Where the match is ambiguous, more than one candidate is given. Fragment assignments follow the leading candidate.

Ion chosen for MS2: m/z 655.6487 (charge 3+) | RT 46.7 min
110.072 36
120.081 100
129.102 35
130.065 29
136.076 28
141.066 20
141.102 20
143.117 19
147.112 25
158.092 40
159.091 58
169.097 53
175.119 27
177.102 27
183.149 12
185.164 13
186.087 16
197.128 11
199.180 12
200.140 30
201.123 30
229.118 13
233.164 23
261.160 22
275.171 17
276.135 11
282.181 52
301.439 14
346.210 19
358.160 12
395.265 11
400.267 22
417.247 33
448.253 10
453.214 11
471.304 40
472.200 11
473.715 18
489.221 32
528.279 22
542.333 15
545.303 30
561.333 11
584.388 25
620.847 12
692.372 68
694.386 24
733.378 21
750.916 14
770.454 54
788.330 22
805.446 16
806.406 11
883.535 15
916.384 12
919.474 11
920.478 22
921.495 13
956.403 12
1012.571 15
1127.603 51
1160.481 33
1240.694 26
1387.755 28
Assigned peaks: y(1) +K (147.112), y(3) +GA (275.171), y(4) +A (346.210), y(5) +A (417.247), y(6) +Q (545.303), y(7) +F (692.372), y(8) +L (805.446), y(9) +D (920.478), b(3) +FFH[+57.0215] (489.221), b(6) +PDS (788.330), b(9) +WAD (1160.481), y(1)-18 (129.102), y(2)-18 (200.140), y(2)-17 (201.123), y(6)-17 (528.279), b(7)-18 (956.403), H immonium (110.072), F immonium (120.081), W immonium (159.091)
Assignment: FFH[+57.0215]PDSWADLFQAAGAK, probability 45% / [+57.0215]-FFHPDSWADLFQAAGAK, probability 25%
These differ only in where the modification sits.

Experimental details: Material from Equus caballus was analysed. Embryo samples concentrated on 10K Amicon filters, short SDS-PAGE, in-gel reduction, alkylation, LysC and trypsin digestion; nano-LC on a 50 cm C18 EasySpray column coupled to a Q Exactive HF-X, data-dependent acquisition, MaxQuant analysis. The protein sample was treated with trypsin for digestion. The data were collected using HCD fragmentation.